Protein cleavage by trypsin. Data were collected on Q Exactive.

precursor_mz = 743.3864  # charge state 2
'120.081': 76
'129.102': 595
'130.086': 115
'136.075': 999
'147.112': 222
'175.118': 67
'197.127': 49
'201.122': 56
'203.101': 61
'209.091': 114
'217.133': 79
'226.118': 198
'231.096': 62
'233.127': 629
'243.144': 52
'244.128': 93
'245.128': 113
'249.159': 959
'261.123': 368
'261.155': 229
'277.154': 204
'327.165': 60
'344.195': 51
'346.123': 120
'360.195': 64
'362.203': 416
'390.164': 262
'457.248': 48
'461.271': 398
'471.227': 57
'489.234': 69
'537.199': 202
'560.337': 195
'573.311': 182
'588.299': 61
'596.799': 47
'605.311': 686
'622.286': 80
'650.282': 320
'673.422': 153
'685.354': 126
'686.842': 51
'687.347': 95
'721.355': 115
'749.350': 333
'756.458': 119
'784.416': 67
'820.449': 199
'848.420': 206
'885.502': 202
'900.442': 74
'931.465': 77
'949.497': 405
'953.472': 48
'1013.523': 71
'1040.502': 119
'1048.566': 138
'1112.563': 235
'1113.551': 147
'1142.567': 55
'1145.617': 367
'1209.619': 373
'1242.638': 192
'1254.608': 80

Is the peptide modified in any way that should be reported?
Yes. To be listed: oxidation on M6.

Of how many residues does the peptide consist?
A total of 12 residues.

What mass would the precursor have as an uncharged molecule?
1484.758 Da. Working: subtract the proton mass 1.00728 from the m/z, then multiply by 2.

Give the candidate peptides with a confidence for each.
IYPYEM[Oxidation]LVVTNK - firm

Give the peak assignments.
147.112 y(1)
261.155 y(2)
362.203 y(3)
461.271 y(4)
560.337 y(5)
673.422 y(6)
820.449 y(7)
949.497 y(8)
1112.563 y(9)
1209.619 y(10)
605.311 y(10)++
686.842 y(11)++
277.154 b(2)
129.102 y(1)-H2O
130.086 y(1)-NH3
243.144 y(2)-H2O
244.128 y(2)-NH3
344.195 y(3)-H2O
756.458 y(7)-CH4SO
885.502 y(8)-CH4SO
1048.566 y(9)-CH4SO
1145.617 y(10)-CH4SO
573.311 y(10)-CH4SO++
596.799 y(10)-NH3++
749.350 b(6)-CH4SO
249.159 a(2)
201.122 internal-VT
233.127 internal-YP-CO
261.123 internal-YP
360.195 internal-M[Oxidation]LV
390.164 internal-PYE
489.234 internal-EM[Oxidation]LV
537.199 internal-PYEM[Oxidation]
650.282 internal-PYEM[Oxidation]L
136.075 imm(Y)

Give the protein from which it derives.
Dematin (DMTN, I0FPW9, Macaca mulatta), residues 342 to 353 (shared; other genes: 2).

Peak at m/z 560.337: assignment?
m/z 560.337 is y(5): the last 5 residues (VVTNK), charge 1+.

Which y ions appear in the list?
y1, y2, y3, y4, y5, y6, y7, y8, y9, y10 and y11.